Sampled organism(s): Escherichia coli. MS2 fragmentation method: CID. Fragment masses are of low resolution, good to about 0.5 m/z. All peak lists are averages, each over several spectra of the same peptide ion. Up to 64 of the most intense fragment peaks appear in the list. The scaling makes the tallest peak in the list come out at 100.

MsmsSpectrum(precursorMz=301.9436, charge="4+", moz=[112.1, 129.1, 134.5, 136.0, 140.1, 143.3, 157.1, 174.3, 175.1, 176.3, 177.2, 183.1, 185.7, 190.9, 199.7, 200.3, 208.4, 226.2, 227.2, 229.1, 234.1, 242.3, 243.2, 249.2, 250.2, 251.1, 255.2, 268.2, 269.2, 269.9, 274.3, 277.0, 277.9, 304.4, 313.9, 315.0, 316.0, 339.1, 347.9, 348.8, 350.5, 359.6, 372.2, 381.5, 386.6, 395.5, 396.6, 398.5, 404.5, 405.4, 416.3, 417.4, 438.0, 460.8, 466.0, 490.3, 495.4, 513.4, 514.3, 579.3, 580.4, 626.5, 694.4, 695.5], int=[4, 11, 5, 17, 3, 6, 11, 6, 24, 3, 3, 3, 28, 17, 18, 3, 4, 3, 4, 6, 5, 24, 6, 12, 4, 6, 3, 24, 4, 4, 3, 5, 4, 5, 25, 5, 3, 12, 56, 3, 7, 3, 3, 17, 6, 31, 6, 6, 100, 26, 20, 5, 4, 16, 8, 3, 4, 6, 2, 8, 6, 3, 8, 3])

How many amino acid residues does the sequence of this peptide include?
It contains 9 residues.

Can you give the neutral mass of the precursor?
In daltons, 1203.745, from (m/z − 1.00728) × 4.

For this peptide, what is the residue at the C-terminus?
R, that is, arginine.

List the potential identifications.
RKLLDYLKR
Confidence: confident, 99%

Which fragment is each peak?
y_6^2	404.5
y_5^2	347.9
b_6^2	395.5
b_5^2	313.9
b_2-NH3	268.2
y_1	175.1
y_3	416.3
b_3^2	199.7
Imm-Y	136.0
y_7^2	460.8
y_1-H2O	157.1
a_1	129.1
y_5	694.4
y_4	579.3
y_3 13C	417.4
b_5	626.5
y_5 13C	695.5

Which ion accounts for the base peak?
The signal at m/z 404.5 corresponds to y_6^2, namely the last 6 residues (LDYLKR), charge 2+.

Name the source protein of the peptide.
Small ribosomal subunit protein uS15 (rpsO, P0ADZ4), residues 64 to 72.

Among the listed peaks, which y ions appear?
y1, y3, y4, y5, y6 and y7.